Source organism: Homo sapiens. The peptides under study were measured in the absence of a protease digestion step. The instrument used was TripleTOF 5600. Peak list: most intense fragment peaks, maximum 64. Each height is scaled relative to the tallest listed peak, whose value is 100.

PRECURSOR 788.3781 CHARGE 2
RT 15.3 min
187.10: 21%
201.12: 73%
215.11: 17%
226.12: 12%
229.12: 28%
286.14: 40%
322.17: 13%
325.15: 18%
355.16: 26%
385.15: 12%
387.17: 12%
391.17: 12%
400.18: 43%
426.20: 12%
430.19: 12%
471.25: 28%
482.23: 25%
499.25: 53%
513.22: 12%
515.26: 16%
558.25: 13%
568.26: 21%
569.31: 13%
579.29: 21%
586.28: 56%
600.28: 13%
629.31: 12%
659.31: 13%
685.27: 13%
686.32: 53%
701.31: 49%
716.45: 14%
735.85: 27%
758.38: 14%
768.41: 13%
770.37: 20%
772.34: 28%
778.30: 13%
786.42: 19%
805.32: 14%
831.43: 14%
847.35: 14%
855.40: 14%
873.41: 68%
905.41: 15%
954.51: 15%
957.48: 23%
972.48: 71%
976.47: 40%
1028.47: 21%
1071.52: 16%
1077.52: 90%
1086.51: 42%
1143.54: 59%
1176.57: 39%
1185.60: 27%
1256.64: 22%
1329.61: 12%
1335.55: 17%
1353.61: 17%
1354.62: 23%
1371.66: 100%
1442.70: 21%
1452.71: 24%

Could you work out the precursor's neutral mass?
From (m/z − 1.00728) × 2 we get 1574.742 Da.

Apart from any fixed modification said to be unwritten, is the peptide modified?
None.

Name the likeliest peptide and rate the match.
1) DLGNVTADKDGVADVS	0.99

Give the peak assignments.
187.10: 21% [unassigned]
201.12: 73% [a2]
215.11: 17% [unassigned]
226.12: 12% [unassigned]
229.12: 28% [b2]
286.14: 40% [b3]
322.17: 13% [unassigned]
325.15: 18% [unassigned]
355.16: 26% [unassigned]
385.15: 12% [unassigned]
387.17: 12% [unassigned]
391.17: 12% [y4]
400.18: 43% [b4]
426.20: 12% [unassigned]
430.19: 12% [int ADKD]
471.25: 28% [a5]
482.23: 25% [b5-NH3]
499.25: 53% [b5]
513.22: 12% [unassigned]
515.26: 16% [b10++]
558.25: 13% [unassigned]
568.26: 21% [unassigned]
569.31: 13% [unassigned]
579.29: 21% [unassigned]
586.28: 56% [unassigned]
600.28: 13% [b6]
629.31: 12% [unassigned]
659.31: 13% [unassigned]
685.27: 13% [unassigned]
686.32: 53% [b14++]
701.31: 49% [unassigned]
716.45: 14% [unassigned]
735.85: 27% [b15++]
758.38: 14% [unassigned]
768.41: 13% [unassigned]
770.37: 20% [unassigned]
772.34: 28% [unassigned]
778.30: 13% [unassigned]
786.42: 19% [unassigned]
805.32: 14% [unassigned]
831.43: 14% [unassigned]
847.35: 14% [unassigned]
855.40: 14% [unassigned]
873.41: 68% [unassigned]
905.41: 15% [y9]
954.51: 15% [unassigned]
957.48: 23% [unassigned]
972.48: 71% [unassigned]
976.47: 40% [y10]
1028.47: 21% [unassigned]
1071.52: 16% [unassigned]
1077.52: 90% [y11]
1086.51: 42% [b11]
1143.54: 59% [unassigned]
1176.57: 39% [y12]
1185.60: 27% [b12]
1256.64: 22% [b13]
1329.61: 12% [y14-H2O]
1335.55: 17% [unassigned]
1353.61: 17% [b14-H2O]
1354.62: 23% [b14-NH3]
1371.66: 100% [b14]
1442.70: 21% [y15-H2O]
1452.71: 24% [b15-H2O]

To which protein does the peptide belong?
Superoxide dismutase [Cu-Zn] (SOD1, P00441), residues 84 to 99.

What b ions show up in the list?
b2, b3, b4, b5, b6, b10, b11, b12, b13, b14 and b15.